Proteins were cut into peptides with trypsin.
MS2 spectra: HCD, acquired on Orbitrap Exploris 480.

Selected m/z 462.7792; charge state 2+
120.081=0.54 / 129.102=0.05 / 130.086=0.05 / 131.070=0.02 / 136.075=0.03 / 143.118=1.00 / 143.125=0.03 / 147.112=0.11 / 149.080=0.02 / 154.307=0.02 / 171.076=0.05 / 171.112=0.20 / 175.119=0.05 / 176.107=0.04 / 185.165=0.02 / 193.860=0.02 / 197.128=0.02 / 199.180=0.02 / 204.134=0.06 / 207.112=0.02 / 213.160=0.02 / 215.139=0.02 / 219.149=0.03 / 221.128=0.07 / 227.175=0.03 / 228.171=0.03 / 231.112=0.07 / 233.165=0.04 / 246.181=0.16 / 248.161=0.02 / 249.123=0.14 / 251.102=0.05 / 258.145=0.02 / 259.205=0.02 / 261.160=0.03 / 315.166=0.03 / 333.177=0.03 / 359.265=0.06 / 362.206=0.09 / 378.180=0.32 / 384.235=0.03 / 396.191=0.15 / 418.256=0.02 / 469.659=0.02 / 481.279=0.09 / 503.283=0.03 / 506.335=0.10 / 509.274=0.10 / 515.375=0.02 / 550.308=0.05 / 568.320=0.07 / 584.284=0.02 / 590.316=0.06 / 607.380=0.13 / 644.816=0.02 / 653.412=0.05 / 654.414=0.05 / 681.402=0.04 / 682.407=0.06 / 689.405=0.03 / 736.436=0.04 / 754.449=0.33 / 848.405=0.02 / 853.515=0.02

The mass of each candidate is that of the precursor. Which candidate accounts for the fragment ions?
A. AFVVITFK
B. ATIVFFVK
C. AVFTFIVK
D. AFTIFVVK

C (AVFTFIVK).

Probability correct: 0.99
Ion assignments: a(2) 143.118, imm(F) 120.081, y(6) 754.449, internal FTF-H2O 378.180, b(2) 171.112, y(2) 246.181, internal FTF 396.191, internal FT 249.123, y(5) 607.380, y(1) 147.112, y(4) 506.335, internal FTFI 509.274, internal TFI 362.206, internal FT-CO 221.128, internal FT-H2O 231.112, y(3) 359.265, y(1)-H2O 129.102, y(1)-NH3 130.086, y(6)-H2O 736.436, internal FI-CO 233.165, internal FI 261.160, y(2)-H2O 228.171, internal IV-CO 185.165, y(7) 853.515, internal IV 213.160, y(7)-H2O++ 418.256